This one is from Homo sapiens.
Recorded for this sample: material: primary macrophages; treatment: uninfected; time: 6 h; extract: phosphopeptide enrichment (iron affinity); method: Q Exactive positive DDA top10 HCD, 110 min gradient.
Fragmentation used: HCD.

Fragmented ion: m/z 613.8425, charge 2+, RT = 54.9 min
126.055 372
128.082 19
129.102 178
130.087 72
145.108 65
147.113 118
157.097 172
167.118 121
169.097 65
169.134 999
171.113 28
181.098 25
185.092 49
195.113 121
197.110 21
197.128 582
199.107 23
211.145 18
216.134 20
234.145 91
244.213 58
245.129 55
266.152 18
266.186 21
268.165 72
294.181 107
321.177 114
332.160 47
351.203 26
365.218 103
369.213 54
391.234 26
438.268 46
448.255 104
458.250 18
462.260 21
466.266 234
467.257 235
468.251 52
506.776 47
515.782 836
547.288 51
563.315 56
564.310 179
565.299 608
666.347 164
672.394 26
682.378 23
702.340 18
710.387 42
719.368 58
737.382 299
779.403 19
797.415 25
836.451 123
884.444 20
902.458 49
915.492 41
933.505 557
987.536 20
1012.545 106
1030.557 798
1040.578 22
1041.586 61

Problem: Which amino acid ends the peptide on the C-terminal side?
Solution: Lysine, written K.

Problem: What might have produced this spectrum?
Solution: {"VPPPVATPFSSK": "confident, 99%"}

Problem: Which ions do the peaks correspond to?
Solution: y1-H2O at 129.102; y1-NH3 at 130.087; y1 at 147.113; int. PP-CO at 167.118; a2 at 169.134; int. VA at 171.113; int. TP-H2O at 181.098; int. PP at 195.113; b2 at 197.128; int. TP at 199.107; y2-H2O at 216.134; y2 at 234.145; int. PF at 245.129; a3 at 266.186; int. PVA at 268.165; b3 at 294.181; y3 at 321.177; int. PFS at 332.160; int. PPVA at 365.218; int. PVAT at 369.213; b4 at 391.234; y9-H2O²⁺ at 458.250; int. PPVAT at 466.266; y9²⁺ at 467.257; y4 at 468.251; y10-H2O²⁺ at 506.776; y10²⁺ at 515.782; y5-H2O at 547.288; int. PPPVAT at 563.315; y11²⁺ at 564.310; y5 at 565.299; y6 at 666.347; y7-H2O at 719.368; y7 at 737.382; y8 at 836.451; y9-H2O at 915.492; y9 at 933.505; y10-H2O at 1012.545; y10 at 1030.557

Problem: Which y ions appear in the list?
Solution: y1, y2, y3, y4, y5, y6, y7, y8, y9, y10 and y11.

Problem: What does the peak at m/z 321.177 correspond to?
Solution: m/z 321.177 = y3; the last 3 residues (SSK), charge 1+.

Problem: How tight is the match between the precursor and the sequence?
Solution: The error is -0.2 ppm, given a calculated m/z of 613.8426.